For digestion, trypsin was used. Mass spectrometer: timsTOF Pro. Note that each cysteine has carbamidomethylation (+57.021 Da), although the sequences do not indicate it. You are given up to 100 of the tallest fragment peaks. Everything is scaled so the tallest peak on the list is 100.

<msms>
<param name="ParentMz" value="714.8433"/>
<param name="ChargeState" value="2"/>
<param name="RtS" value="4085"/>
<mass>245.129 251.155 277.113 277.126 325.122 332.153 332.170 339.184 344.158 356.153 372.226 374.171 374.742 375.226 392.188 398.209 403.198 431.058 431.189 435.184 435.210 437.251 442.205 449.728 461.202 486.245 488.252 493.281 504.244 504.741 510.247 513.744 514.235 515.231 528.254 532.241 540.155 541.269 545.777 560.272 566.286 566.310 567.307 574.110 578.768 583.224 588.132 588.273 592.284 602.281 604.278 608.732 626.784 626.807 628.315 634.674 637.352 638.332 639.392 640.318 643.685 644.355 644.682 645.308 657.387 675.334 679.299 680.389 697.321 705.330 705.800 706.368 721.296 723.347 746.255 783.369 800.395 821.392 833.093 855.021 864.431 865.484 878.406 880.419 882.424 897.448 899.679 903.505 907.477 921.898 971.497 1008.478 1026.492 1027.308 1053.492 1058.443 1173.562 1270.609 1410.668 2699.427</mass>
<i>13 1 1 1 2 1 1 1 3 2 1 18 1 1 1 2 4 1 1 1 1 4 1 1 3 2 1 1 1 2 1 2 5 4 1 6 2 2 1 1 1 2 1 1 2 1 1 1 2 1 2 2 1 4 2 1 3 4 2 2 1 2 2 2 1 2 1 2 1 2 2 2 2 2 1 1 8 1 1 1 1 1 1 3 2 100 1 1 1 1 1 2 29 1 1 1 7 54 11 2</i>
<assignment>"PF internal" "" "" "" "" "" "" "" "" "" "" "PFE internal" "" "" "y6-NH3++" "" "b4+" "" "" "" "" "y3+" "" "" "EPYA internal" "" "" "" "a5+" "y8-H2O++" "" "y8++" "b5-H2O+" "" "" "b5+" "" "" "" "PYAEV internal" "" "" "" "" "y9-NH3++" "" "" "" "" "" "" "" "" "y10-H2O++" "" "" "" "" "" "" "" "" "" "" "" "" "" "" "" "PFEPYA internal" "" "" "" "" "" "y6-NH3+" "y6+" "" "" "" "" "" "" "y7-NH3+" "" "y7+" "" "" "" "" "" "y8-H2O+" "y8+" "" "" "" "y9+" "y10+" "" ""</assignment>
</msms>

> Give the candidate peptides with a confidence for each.
  GTPFEPYAEVYR, probability 0.99

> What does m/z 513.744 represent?
m/z 513.744 is assigned as y8++, that is, the last 8 residues (EPYAEVYR), charge 2+.

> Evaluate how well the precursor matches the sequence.
Error in ppm: -0.1 (calculated m/z 714.8433).

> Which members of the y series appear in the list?
y3, y6, y7, y8, y9 and y10.